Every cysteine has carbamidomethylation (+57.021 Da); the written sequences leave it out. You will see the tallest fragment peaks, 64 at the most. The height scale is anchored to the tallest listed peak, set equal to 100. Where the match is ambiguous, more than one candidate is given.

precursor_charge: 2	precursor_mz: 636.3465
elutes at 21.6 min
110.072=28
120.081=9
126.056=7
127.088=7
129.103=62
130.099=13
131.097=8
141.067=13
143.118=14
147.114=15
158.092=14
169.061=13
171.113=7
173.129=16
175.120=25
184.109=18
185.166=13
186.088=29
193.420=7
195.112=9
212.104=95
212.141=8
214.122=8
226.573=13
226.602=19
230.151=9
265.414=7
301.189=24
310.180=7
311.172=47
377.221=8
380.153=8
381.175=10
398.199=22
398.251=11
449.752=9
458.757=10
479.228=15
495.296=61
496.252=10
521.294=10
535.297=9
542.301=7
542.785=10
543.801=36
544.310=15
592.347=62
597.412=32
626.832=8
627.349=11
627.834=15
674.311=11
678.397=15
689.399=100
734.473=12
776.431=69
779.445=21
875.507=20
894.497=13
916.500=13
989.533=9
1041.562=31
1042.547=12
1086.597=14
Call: ANPNVSPPPPPGK
Posterior probability: 0.99
PTMs: none
Formula: C57H90N16O17
Calculated mass: 1270.6670 Da
Explained intensity: 59%
Bond coverage: 9 of 12
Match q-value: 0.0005
Cleavage: one end was not made by the enzyme
Ion assignments: y1-H2O = 129.103; y1 = 147.114; a2 = 158.092; b2-NH3 = 169.061; NP-CO internal = 184.109; b2 = 186.088; PP internal = 195.112; NP internal = 212.104; y3 = 301.189; PNV internal = 311.172; b4-NH3 = 380.153; b5-NH3 = 479.228; y5 = 495.296; b5 = 496.252; y11-NH3++ = 535.297; y11++ = 543.801; y6 = 592.347; precursor-NH3++ = 627.834; y7 = 689.399; y8 = 776.431; y9 = 875.507; y10 = 989.533; y11 = 1086.597

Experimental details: Derived from Arabidopsis thaliana. Sample conditions: strain: Col-0; genotype: wild type; treatment: 15N metabolic labelling. Digestion was done with trypsin. Fragmentation was carried out by HCD, with Orbitrap Exploris 240 as the instrument.